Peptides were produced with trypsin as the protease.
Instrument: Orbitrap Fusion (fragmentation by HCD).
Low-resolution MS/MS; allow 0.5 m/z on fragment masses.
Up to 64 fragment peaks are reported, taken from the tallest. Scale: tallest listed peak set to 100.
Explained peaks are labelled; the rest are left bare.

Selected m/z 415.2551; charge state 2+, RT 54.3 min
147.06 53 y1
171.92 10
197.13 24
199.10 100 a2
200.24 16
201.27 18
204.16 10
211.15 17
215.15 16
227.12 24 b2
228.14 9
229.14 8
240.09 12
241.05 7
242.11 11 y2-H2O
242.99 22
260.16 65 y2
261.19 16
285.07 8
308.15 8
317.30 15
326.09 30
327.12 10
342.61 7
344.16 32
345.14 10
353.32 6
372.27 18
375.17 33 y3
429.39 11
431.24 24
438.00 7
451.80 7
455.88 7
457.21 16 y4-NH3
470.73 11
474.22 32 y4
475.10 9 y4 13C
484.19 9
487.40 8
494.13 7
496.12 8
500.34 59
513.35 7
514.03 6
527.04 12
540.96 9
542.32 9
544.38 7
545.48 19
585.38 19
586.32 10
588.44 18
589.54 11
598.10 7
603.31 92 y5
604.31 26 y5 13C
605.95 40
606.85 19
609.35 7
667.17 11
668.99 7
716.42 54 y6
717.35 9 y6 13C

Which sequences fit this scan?
IIEVDLK
Match probability: 99%

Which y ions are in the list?
y1, y2, y3, y4, y5 and y6.

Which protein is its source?
DNA gyrase subunit A (gyrA, D6GSU6), residues 10 to 16.

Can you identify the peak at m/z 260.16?
Ion: y2. m/z: 260.16. Corresponds to the last 2 residues (LK), charge 1+.

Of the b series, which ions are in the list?
b2.